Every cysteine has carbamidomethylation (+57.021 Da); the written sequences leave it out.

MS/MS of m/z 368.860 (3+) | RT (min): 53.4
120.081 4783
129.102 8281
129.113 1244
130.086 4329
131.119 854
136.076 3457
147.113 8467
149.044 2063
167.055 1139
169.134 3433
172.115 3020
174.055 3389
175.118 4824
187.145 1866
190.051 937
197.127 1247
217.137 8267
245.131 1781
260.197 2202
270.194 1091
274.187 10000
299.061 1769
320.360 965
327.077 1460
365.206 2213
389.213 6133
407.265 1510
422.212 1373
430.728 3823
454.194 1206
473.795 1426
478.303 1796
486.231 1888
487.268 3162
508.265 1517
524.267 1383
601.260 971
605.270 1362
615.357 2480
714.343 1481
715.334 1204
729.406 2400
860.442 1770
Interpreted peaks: 120.081 F immonium; 129.102 y1-18; 130.086 y1-17; 147.113 y1; 217.137 a2; 245.131 b2; 260.197 y2; 365.206 y6(2+); 407.265 y3; 422.212 y7-17(2+); 430.728 y7(2+); 478.303 y4; 487.268 y8(2+); 615.357 y5; 729.406 y6; 860.442 y7
Best hit: MLMNHAFIK
Reliability: high
Modified residues: none
Monoisotopic mass: 1103.5620 Da
Share of listed intensity explained: 49%
Bond coverage: 8 of 8
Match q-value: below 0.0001
Taxon: Cricetulus griseus
Measured neutral mass: 1103.558 Da

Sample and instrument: Sample source (organism): Cricetulus griseus. Sample details: strain: CHO-K1 (monoclonal antibody producing); material: cells; medium: SFM-II; treatment: 37 °C (no shift). The enzyme used for digestion was trypsin. The fragmentation method was HCD, and the measurements were made on Orbitrap Eclipse.